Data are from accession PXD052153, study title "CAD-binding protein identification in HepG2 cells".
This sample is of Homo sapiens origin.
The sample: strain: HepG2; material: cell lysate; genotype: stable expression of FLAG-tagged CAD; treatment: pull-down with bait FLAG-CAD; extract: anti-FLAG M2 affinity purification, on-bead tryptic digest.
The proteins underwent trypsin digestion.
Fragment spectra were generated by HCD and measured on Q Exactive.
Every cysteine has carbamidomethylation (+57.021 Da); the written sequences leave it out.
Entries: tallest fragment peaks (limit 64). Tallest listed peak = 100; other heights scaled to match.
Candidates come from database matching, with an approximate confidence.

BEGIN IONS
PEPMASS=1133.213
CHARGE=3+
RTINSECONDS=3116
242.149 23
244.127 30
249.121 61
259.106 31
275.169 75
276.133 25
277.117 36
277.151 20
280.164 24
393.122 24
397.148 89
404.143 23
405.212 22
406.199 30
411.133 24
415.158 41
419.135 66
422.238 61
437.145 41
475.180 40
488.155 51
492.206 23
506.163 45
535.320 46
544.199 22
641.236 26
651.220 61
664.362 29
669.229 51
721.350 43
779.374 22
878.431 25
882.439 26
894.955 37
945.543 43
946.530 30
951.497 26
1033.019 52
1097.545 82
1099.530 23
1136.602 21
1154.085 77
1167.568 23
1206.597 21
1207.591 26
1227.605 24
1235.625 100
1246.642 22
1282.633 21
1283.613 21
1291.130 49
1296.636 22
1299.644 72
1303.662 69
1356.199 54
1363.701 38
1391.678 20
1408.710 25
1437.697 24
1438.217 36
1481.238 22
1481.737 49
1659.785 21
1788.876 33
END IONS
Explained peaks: none
Rank 1: not identified